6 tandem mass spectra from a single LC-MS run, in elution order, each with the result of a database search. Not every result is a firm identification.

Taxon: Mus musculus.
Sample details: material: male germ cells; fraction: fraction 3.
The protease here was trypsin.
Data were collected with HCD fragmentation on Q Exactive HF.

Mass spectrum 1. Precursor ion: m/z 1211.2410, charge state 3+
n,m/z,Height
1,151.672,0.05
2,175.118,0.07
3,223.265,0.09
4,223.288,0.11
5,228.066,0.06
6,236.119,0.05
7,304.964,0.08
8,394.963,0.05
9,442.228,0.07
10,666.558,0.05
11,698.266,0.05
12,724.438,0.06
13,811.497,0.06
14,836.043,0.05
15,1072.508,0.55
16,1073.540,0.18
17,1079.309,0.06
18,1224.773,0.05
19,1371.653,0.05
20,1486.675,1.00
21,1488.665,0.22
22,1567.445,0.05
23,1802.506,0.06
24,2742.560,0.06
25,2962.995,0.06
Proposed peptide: unidentified

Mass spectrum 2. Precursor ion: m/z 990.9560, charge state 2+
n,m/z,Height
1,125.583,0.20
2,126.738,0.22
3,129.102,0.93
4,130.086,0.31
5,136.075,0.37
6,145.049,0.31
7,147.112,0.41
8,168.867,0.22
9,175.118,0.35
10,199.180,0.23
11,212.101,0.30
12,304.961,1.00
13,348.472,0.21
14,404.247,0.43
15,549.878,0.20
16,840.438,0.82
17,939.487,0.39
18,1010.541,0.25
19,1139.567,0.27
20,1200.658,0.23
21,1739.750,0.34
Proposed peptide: no peptide assigned

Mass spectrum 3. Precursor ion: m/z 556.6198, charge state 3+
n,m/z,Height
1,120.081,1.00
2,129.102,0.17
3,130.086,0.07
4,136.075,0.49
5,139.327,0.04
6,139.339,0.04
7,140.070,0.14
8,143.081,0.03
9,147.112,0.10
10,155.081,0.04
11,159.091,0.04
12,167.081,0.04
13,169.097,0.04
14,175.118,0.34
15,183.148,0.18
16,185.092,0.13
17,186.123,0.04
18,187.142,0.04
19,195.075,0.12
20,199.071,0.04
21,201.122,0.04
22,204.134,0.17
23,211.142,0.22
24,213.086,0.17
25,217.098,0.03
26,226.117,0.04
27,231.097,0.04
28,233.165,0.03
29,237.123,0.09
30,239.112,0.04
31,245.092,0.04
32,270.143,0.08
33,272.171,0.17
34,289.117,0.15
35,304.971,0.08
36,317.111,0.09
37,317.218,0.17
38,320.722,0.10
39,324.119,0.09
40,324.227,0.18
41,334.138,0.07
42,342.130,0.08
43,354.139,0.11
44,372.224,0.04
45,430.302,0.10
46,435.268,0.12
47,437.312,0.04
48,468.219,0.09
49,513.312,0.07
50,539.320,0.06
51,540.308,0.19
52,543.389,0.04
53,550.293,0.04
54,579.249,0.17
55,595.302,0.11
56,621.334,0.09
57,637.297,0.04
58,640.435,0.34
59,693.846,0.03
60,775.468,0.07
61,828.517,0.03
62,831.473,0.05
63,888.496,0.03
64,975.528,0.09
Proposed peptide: unknown

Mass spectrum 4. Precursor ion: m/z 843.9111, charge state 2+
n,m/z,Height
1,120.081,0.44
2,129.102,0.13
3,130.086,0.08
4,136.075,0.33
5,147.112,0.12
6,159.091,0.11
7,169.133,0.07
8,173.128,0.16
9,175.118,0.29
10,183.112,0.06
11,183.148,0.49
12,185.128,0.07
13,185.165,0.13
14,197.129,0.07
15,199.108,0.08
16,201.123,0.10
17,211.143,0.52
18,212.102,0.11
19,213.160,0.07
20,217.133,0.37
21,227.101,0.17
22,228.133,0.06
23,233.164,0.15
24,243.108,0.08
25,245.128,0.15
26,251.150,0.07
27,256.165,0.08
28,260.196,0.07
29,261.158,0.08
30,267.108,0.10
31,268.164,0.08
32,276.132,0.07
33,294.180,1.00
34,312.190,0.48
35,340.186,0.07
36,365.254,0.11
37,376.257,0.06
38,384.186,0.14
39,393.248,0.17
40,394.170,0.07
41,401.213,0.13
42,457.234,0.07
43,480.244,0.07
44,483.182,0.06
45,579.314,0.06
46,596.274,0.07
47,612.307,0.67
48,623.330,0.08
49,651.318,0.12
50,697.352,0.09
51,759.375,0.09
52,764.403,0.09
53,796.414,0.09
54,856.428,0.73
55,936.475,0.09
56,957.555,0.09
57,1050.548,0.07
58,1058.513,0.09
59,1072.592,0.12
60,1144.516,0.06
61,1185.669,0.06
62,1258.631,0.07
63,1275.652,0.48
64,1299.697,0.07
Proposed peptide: unknown

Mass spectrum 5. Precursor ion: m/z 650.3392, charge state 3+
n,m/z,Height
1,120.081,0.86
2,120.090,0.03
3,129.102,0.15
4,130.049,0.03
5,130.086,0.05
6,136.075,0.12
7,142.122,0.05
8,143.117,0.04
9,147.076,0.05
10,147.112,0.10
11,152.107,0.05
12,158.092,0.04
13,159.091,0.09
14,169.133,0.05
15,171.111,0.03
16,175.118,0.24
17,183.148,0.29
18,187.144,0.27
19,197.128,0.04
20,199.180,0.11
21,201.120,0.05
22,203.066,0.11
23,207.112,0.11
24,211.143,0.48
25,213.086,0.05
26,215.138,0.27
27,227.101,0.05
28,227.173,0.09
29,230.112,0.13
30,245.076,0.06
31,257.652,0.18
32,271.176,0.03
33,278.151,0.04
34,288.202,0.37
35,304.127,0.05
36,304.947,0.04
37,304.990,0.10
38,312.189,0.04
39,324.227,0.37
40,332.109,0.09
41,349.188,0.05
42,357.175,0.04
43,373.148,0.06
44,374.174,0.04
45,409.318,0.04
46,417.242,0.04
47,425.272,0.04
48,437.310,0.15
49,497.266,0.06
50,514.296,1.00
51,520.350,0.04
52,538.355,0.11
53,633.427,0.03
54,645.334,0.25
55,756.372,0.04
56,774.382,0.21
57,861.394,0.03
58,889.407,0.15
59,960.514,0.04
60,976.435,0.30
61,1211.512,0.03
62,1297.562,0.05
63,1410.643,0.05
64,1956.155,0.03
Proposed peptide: not identified

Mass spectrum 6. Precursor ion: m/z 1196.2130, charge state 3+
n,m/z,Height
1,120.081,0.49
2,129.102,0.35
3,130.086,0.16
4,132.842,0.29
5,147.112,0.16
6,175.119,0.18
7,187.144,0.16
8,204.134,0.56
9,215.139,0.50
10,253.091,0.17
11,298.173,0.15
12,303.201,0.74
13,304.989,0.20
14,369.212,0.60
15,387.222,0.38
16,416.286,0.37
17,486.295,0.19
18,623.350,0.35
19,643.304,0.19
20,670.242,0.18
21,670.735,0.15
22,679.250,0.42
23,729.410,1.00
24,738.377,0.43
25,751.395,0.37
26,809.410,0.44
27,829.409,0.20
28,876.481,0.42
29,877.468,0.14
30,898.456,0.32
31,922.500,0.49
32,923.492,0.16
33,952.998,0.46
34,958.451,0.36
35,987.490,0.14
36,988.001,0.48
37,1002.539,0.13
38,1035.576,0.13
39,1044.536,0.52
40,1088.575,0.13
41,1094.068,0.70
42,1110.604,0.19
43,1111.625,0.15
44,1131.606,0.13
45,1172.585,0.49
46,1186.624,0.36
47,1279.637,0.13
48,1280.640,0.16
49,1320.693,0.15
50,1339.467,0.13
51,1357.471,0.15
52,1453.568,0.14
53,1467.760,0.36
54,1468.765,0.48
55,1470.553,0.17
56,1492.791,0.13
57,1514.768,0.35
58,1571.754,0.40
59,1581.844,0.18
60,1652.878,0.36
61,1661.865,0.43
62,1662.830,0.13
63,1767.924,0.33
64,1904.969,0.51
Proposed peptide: unidentified